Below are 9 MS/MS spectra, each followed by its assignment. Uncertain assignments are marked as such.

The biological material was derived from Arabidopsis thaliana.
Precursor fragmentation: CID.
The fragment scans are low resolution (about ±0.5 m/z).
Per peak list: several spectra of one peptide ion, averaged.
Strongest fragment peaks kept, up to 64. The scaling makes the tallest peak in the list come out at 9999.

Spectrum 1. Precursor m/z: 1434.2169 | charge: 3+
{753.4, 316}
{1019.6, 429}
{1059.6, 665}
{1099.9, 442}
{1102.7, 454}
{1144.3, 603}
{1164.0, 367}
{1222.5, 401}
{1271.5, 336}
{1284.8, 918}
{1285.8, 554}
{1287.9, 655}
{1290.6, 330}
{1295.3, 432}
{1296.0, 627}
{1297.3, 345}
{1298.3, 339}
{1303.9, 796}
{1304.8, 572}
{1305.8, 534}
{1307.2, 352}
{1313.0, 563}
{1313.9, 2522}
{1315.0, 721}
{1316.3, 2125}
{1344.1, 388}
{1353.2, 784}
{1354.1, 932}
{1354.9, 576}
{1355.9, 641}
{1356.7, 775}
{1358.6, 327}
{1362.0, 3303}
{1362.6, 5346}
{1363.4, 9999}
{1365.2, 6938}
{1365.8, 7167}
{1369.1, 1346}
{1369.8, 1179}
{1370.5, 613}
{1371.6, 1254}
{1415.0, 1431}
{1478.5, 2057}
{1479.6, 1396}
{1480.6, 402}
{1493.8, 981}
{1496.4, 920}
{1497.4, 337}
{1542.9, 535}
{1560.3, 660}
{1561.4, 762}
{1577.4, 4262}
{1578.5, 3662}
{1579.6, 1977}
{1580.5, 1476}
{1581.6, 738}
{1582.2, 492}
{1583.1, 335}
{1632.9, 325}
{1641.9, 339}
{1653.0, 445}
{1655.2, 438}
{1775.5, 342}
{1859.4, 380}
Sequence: [Acetyl]-MESSLYDEFGN[Deamidated]YVGPEIES[Phospho]DRDS[Phospho]DDEVEDEDLQDK[Dimethyl] (prob. 90%)
Mods: acetylation on the N-terminus, deamidation on N11, phosphorylation on S19, phosphorylation on S23 and dimethylation on K35
Source protein: 110 kDa U5 small nuclear ribonucleoprotein component CLO (CLO, Q9LNC5)
What each peak is: {"y11": 1362.6, "y18^2": 1164.0, "y22^2": 1362.0, "b6": 753.4, "b11": 1316.3, "b21^2": 1271.5, "y22-98^2": 1313.0, "b21-98^2": 1222.5, "b23-98^2": 1363.4, "b25-98^2": 1478.5, "b26-98^2": 1542.9, "y20^2 or y21-98^2": 1284.8}

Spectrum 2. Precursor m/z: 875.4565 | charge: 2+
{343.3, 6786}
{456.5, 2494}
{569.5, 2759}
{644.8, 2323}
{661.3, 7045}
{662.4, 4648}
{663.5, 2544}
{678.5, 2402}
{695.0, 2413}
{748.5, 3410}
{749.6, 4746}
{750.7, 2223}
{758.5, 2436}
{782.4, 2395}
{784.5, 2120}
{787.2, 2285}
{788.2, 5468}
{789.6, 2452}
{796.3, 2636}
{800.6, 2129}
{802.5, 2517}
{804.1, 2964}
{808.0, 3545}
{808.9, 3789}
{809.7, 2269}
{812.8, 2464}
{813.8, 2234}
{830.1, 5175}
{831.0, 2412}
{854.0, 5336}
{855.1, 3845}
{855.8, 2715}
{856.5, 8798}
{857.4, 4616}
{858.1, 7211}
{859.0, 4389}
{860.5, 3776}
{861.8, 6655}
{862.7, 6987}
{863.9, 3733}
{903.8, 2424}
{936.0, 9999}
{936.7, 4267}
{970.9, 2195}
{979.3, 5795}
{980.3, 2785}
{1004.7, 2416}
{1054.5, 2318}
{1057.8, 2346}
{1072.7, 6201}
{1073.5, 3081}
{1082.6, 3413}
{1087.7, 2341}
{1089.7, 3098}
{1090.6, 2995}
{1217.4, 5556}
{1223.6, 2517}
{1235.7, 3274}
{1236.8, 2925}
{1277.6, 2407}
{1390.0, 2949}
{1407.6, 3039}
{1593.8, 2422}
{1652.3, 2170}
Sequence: [Dimethyl]-QTGSLYSDWDLLPAK[Dimethyl] (prob. 90%)
Mods: dimethylation on the N-terminus and dimethylation on K15
Source protein: Calreticulin-1 (CRT1, O04151)
What each peak is: {"y3": 343.3, "y4": 456.5, "y5": 569.5, "y9": 1072.7, "y10": 1235.7, "y14": 1593.8, "b6": 678.5, "b12": 1407.6, "b6-17": 661.3, "b11-17": 1277.6, "y9 13C": 1073.5, "y10 13C": 1236.8}

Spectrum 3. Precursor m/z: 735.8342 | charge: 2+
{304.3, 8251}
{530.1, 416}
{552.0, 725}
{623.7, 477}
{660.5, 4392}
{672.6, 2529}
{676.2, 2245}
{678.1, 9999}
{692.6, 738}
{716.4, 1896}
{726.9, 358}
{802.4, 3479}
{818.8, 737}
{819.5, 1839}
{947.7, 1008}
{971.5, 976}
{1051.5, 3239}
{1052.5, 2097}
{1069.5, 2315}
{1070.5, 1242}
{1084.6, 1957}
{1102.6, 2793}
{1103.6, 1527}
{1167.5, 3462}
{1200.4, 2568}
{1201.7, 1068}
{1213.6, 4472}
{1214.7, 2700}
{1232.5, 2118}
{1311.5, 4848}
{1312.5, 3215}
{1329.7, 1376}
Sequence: [Dimethyl]-IELGLS[Phospho]SDEDEK[Dimethyl] (prob. 65%) / [Dimethyl]-IELGLSS[Phospho]DEDEK[Dimethyl] (prob. 35%)
Positional isomers that this scan does not fully resolve.
Source protein: TOM1-like protein 2 (TOL2, Q9LNC6)
What each peak is, assuming the first: {"y2": 304.3, "y10": 1200.4, "y11": 1329.7, "b10": 1167.5, "y4-18": 530.1, "y7-98": 819.5, "y10-98": 1102.6, "y10-98^2": 552.0, "b6-98": 623.7, "b10-98": 1069.5, "parent-18^2": 726.9, "b10-98 13C": 1070.5, "y10-98 13C": 1103.6}

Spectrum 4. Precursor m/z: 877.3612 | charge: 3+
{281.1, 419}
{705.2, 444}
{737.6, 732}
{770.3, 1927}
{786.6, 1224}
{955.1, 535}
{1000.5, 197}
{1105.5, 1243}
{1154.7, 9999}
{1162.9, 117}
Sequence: [Acetyl]-K[Dimethyl]K[Dimethyl]VEEVK[Acetyl]DES[Phospho]S[Phospho]DDAGMMGLFD (prob. 60%)
What each peak is: {"y2": 281.1, "y7": 770.3}

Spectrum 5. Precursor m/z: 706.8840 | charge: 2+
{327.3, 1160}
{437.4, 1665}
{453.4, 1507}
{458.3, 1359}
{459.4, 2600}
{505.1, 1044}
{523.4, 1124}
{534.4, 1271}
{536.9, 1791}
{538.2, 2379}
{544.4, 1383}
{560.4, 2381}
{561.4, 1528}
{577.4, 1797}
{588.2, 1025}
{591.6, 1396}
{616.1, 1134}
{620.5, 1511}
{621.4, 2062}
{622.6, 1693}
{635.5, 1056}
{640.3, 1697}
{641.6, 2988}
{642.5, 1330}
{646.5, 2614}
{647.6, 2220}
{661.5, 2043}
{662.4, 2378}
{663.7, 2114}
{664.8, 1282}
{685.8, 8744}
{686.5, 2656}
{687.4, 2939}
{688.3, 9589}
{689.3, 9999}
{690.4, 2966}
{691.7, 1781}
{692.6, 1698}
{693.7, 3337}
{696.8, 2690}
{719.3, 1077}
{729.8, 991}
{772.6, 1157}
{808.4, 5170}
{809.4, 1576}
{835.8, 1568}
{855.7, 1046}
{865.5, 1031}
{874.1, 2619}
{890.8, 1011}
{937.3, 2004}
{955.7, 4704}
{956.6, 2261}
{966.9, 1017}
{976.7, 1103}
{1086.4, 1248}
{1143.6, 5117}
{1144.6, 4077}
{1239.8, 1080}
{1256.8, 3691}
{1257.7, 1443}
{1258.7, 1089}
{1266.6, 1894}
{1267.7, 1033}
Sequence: [Dimethyl]-QIGMFTFTGLNK[Dimethyl] (prob. 99%)
Mods: dimethylation on the N-terminus and dimethylation on K12
Source protein: Aspartate aminotransferase, cytoplasmic isozyme 1 (ASP2, P46645)
What each peak is: {"y4": 459.4, "y5": 560.4, "y7": 808.4, "y8": 955.7, "y10": 1143.6, "y11": 1256.8, "b3": 327.3, "b4": 458.3, "a5": 577.4, "y7 13C": 809.4, "y8 13C": 956.6, "y10 13C": 1144.6, "y11 13C": 1257.7}

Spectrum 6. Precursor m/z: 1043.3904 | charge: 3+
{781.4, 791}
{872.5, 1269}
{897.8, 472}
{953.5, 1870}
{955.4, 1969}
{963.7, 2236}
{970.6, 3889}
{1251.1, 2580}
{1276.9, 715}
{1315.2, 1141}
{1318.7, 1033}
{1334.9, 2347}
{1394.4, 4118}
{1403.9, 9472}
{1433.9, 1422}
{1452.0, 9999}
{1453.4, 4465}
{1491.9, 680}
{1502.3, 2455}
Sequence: [Dimethyl]-VHDDDEDVS[Phospho]S[Phospho]EDENETHN[Deamidated]SNAVYYK[Dimethyl] (prob. 15%) / [Dimethyl]-VHDDDEDVSS[Phospho]EDENET[Phospho]HN[Deamidated]SNAVYYK[Dimethyl] (prob. 5%) / [Dimethyl]-VHDDDEDVS[Phospho]SEDENET[Phospho]HN[Deamidated]SNAVYYK[Dimethyl] (prob. 5%)
Positional isomers that this scan does not fully resolve.
What each peak is, assuming the first: {"y7": 872.5, "y23^3": 955.4, "b8": 953.5, "y20-18^2": 1251.1, "y24-98^2": 1452.0, "y24-18^2": 1491.9}

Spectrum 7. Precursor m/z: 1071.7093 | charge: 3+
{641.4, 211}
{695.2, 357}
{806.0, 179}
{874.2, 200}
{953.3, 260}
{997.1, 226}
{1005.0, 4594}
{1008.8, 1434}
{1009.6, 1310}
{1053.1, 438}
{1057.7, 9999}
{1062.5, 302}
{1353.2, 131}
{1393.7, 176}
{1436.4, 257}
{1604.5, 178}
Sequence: [Dimethyl]-TQTEEEAEHES[Phospho]DDDES[Phospho]MGGEEEEEAGK[Dimethyl] (prob. 20%) / [Dimethyl]-T[Phospho]QTEEEAEHESDDDES[Phospho]MGGEEEEEAGK[Dimethyl] (prob. 15%) / [Dimethyl]-TQT[Phospho]EEEAEHESDDDES[Phospho]MGGEEEEEAGK[Dimethyl] (prob. 15%)
Positional isomers that this scan does not fully resolve.
What each peak is, assuming the first: {"y9": 1005.0, "y10": 1062.5, "y14": 1604.5, "y25-98^3": 953.3, "b11-98^2": 641.4}

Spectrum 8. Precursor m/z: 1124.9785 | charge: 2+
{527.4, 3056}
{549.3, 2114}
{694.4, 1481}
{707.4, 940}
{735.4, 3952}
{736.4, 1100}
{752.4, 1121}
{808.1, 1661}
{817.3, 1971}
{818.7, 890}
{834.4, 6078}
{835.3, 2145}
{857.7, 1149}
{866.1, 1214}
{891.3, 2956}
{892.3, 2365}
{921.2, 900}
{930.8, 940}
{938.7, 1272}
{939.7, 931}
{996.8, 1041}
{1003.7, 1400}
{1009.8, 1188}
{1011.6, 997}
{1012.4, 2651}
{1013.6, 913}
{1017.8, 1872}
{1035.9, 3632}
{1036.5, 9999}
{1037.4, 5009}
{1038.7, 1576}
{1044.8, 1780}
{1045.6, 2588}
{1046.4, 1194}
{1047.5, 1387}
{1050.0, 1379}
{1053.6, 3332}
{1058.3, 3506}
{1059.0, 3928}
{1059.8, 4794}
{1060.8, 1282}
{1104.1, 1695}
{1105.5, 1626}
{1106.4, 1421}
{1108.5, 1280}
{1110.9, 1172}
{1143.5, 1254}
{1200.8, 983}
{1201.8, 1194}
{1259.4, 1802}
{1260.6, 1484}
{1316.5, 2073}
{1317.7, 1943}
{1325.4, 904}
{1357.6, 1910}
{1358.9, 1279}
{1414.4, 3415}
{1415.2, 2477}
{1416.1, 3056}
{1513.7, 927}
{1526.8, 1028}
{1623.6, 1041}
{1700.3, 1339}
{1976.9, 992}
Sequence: [Dimethyl]-YVEEWVGPGS[Phospho]PMN[Deamidated]S[Phospho]PRVR (prob. 90%) / [Dimethyl]-YVEEWVGPGS[Phospho]PMNS[Phospho]PR[Deamidated]VR (prob. 5%)
Positional isomers that this scan does not fully resolve.
Mods: dimethylation on the N-terminus, phosphorylation on S10, deamidation on N13 and phosphorylation on S14
Source protein: tRNA (carboxymethyluridine(34)-5-O)-methyltransferase (TRM9, Q94A09)
What each peak is, assuming the first: {"y4": 527.4, "y5": 694.4, "b4": 549.3, "b5": 735.4, "b6": 834.4, "b7": 891.3, "b9": 1045.6, "y11-98": 1260.6, "b17-98": 1976.9, "a5": 707.4, "b5 13C": 736.4, "b6 13C": 835.3, "b9 13C": 1046.4}

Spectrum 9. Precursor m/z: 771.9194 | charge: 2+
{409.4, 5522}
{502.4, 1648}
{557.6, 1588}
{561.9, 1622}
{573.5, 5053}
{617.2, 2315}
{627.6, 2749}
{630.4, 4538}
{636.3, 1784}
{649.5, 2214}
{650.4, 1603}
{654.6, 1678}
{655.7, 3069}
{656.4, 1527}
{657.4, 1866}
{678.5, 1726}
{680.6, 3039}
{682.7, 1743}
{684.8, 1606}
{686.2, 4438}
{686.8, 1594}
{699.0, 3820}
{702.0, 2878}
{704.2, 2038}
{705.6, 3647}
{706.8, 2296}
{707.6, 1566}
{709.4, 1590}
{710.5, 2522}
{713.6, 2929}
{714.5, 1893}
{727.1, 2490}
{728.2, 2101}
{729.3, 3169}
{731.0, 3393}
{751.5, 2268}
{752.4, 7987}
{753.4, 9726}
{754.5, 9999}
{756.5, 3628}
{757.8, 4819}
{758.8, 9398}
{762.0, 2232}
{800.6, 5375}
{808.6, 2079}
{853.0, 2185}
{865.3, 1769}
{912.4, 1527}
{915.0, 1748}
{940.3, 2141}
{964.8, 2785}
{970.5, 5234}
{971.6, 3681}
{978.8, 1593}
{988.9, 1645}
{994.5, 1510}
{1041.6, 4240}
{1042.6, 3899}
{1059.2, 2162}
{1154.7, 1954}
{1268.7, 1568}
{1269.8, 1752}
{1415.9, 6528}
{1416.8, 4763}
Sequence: [Dimethyl]-VFNLAGLSVEYFR (prob. 99%)
Mods: dimethylation on the N-terminus
Source protein: Aspartate aminotransferase, cytoplasmic isozyme 1 (ASP2, P46645)
What each peak is: {"y5": 713.6, "y6": 800.6, "y8": 970.5, "y9": 1041.6, "y10": 1154.7, "y11": 1268.7, "y12": 1415.9, "b4": 502.4, "b5": 573.5, "b6": 630.4, "y8 13C": 971.6, "y12 13C": 1416.8}